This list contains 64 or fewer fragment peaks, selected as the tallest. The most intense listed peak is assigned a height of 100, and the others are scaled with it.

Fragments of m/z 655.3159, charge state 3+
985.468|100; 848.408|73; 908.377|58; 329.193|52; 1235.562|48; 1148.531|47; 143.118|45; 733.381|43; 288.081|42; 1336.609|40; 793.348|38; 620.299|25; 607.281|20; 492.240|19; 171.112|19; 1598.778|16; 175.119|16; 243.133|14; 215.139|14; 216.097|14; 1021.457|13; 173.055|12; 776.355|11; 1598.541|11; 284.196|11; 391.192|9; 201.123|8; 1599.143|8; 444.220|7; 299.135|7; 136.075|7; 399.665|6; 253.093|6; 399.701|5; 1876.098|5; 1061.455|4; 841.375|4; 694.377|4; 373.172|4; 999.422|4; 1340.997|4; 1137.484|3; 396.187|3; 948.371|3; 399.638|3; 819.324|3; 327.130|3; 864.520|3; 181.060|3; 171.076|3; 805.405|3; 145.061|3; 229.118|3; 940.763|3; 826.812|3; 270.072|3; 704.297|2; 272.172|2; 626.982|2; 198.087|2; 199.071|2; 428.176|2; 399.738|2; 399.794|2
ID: GLIESQTSYHDIQTSER
ID confidence: 99%
PTMs: none; Formula: C82H130N24O32; Precursor mass error: -1.2 ppm; Cleavages seen: 13 of 16; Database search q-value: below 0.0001
Fragment ions:
  175.12 y1
  391.19 y3
  492.24 y4
  620.30 y5
  733.38 y6
  848.41 y7
  985.47 y8
  1148.53 y9
  1235.56 y10
  1336.61 y11
  776.36 y13++
  171.11 b2
  284.20 b3
  607.28 b11-H2O++
  143.12 a2
  198.09 int SQ-H2O
  201.12 int DI-CO
  215.14 int IE-CO
  216.10 int SQ
  229.12 int DI
  243.13 int IE
  253.09 int HD
  136.08 imm Y

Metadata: Sampled organism(s): Schistosoma mansoni. Experimental condition: material: esophageal fragment of adult worm; time: adult, 45 days after mouse infection. Digestion was done with trypsin. The data come from Q Exactive HF.